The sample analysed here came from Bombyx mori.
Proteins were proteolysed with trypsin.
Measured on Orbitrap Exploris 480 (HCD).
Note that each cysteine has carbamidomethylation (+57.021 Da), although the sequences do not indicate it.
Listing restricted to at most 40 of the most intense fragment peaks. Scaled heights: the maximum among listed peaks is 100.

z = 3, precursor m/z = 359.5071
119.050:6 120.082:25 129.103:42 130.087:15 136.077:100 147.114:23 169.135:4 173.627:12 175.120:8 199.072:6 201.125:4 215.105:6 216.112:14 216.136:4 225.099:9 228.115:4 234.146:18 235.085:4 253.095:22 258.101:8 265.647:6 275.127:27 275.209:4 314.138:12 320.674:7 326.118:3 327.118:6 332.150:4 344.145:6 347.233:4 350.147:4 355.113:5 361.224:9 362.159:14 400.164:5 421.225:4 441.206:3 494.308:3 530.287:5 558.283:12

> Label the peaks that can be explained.
y1 +K 147.114, y2 +K 275.209, y3++ +A 173.627, b2 +DH 253.095, b3 +F 400.164, y1-H2O 129.103, y1-NH3 130.087, b2-H2O 235.085, a2 225.099, imm. F 120.082

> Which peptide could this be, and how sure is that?
DHFTDDAKK
Certainty: 0.98
Not ruled out: none found

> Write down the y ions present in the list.
y1, y2 and y3.